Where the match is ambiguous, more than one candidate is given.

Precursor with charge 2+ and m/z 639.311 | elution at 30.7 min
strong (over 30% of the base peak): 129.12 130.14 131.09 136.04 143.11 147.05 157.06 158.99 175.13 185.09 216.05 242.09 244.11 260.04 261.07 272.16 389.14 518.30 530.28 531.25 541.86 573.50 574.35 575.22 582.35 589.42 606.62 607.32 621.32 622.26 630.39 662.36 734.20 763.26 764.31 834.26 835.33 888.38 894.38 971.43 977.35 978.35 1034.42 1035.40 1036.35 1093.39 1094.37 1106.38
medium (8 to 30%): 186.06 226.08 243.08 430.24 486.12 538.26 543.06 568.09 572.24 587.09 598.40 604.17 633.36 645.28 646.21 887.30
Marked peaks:
y1 +K	147.05
y3 +QN	389.14
y4 +W	575.22
y5 +S	662.36
y6 +T	763.26
y7 +A	834.26
y9 +SD[Carbamidomethyl]	1093.39
b2 +LA	185.09
b3 +S	272.16
y5-NH3	645.28
y9-H2O++	538.26
a2	157.06
a3	244.11
parent-H2O++	630.39
immonium W	158.99
y6 isotope	764.31
y7 isotope	835.33
y9 isotope	1094.37
Peptide matches:
1. LASD[Carbamidomethyl]ATSWQNK (moderate)
Neutral mass: 1276.607 Da

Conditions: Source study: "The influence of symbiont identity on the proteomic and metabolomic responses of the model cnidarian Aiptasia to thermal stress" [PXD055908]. The sample derives from Exaiptasia diaphana. Sample details: material: host tissue fraction (symbionts removed). The digestion used trypsin. MS2 spectra: HCD, acquired on Orbitrap Fusion Lumos. Fragment tolerance: 0.5 m/z.